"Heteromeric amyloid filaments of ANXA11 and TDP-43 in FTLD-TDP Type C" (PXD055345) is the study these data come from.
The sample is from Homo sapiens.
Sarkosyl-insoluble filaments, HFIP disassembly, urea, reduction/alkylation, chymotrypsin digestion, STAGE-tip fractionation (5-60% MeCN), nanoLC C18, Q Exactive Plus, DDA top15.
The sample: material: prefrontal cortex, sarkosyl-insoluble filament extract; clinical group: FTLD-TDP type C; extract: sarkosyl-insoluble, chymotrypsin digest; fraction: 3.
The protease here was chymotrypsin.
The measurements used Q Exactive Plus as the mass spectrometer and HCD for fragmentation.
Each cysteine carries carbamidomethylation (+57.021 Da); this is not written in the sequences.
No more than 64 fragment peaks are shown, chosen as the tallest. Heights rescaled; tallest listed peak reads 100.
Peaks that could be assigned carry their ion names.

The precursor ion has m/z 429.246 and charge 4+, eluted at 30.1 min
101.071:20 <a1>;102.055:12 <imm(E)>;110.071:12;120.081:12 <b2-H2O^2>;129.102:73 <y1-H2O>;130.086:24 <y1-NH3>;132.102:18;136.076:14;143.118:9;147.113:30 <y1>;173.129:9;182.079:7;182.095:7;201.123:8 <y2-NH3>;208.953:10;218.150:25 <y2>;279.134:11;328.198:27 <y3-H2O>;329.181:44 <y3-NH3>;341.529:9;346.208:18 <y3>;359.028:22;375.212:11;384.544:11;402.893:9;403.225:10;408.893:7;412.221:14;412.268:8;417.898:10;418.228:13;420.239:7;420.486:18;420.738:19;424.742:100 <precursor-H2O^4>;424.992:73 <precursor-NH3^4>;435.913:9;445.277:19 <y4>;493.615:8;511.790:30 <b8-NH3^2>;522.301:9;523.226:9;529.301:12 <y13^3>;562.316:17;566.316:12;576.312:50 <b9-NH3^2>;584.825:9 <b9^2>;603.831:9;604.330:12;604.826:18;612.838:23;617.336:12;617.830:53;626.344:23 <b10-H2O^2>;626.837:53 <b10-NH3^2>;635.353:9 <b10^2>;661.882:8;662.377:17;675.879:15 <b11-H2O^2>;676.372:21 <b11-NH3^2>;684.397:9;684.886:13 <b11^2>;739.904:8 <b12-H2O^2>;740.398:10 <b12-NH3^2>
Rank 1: QKRLDRLEETVQAK
Probability correct: 0.90
Alternative assignments: nothing close
Mods: none | Molecular formula: C72H128N24O24 | Calculated monoisotopic mass: 1712.9533 Da | Backbone bonds with an ion: 6 of 13 | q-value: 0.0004 | Taxon: Homo sapiens | Residues the ladder does not order: K2-E9